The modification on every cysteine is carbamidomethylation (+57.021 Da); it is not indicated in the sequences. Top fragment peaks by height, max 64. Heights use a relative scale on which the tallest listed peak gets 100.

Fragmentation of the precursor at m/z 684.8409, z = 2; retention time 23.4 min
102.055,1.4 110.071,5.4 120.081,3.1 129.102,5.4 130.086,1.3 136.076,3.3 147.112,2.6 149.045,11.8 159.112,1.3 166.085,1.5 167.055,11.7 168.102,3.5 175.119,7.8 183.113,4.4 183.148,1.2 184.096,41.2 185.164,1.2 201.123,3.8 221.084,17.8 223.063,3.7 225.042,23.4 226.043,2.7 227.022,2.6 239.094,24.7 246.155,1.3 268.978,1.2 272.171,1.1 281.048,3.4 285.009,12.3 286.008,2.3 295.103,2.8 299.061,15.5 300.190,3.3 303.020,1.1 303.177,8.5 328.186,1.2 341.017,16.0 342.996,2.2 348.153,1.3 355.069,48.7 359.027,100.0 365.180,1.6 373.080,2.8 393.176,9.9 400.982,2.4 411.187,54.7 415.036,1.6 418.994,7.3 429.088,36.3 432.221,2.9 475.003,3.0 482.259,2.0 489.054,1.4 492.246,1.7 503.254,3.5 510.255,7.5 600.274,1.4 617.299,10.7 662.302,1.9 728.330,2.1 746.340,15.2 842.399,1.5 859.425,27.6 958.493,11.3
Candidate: [Gln->pyro-Glu]-QAK[Succinyl]VLENAEGAR (firm)
Mods: cyclisation to pyroglutamate on the N-terminus and succinylation on K3
Monoisotopic mass: 1367.6681 Da
Mass error: -0.6 ppm
Neutral mass: 1367.667 Da
Fragment ions: b3 (411.187), y8 (859.425), y7 (746.340), y9 (958.493), y6 (617.299), b3-H2O (393.176), y3 (303.177), y1 (175.119), b4 (510.255), y5 (503.254), y4 (432.221), y7-H2O (728.330), a4 (482.259), b4-H2O (492.246), y8-NH3 (842.399), y6-NH3 (600.274), immonium E (102.055), y2 (246.155)

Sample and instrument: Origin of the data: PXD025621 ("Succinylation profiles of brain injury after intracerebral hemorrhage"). This sample is of Mus musculus origin. The study asks how lysine succinylation of brain proteins changes after intracerebral hemorrhage in mice. Hemorrhage was induced by collagenase injection into the left striatum, with saline-injected sham controls. Brain tissue was taken 3 days later for label-free quantitative succinylproteomics, with three biological replicates per group. Sample details: strain: C57BL/6; material: brain tissue; treatment: sham (saline injection); time: 3 days after surgery; extract: succinyllysine-enriched peptides. The enzyme used for digestion was trypsin. Instrument: Q Exactive HF (fragmentation by HCD).